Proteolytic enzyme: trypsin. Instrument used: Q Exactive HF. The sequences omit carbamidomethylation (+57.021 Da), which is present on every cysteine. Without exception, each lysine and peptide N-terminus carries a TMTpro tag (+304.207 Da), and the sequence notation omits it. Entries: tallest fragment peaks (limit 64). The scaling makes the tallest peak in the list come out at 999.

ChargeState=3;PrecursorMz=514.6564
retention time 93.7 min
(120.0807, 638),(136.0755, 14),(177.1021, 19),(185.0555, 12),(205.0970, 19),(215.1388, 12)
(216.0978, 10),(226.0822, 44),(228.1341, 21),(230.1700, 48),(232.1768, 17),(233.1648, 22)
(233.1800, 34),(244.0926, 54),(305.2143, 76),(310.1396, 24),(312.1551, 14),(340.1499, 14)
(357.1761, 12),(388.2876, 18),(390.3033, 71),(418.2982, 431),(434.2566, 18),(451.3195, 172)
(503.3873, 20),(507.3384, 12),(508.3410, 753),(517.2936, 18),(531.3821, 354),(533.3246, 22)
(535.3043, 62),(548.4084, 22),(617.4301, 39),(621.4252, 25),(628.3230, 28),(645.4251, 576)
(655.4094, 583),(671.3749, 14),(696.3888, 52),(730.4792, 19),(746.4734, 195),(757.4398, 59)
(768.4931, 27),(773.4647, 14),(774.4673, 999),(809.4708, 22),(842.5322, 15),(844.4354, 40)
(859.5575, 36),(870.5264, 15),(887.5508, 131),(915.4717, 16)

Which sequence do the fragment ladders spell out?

The precursor m/z of 514.6564 at charge 3+ translates to a neutral mass of 1540.947 Da.

The y series goes from the C-terminus, and its starting value is water plus a proton (19.018):
y1 451.3195: +432.3017 = K(+304.21)
y2 508.3410: +57.0215 = G
y3 655.4094: +147.0684 = F
y4 768.4931: +113.0837 = L/I
What remains between the final y ion and the whole peptide (MH+)? 773.46 = a gap, left open

b series, read from the N-terminus, beginning at a proton (1.007):
b1 418.2982: +417.2909 = L/I with the terminal +304.21
b2 531.3821: +113.0839 = L/I
b3 645.4251: +114.0430 = N
b4 774.4673: +129.0422 = E
b5 887.5508: +113.0835 = L/I
From the last b ion to the whole peptide (MH+ - H2O): 636.39 = a gap, left open

The peptide that matches is LLNELFGK, with a calculated mass of 1540.947 Da. Telling L from I takes more than these masses.

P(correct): 99%
Ions assigned:
m/z 120.0807: imm. F
m/z 177.1021: int. FG-CO
m/z 205.0970: int. FG
m/z 216.0978: int. NE-CO
m/z 226.0822: int. NE-H2O
m/z 228.1341: int. LN
m/z 244.0926: int. NE
m/z 305.2143: cleaved tag
m/z 357.1761: int. LNE
m/z 390.3033: a1
m/z 418.2982: b1
m/z 451.3195: y1
m/z 503.3873: a2
m/z 508.3410: y2
m/z 531.3821: b2
m/z 617.4301: a3
m/z 645.4251: b3
m/z 655.4094: y3
m/z 746.4734: a4
m/z 757.4398: b4-NH3
m/z 768.4931: y4
m/z 774.4673: b4
m/z 859.5575: a5
m/z 870.5264: b5-NH3
m/z 887.5508: b5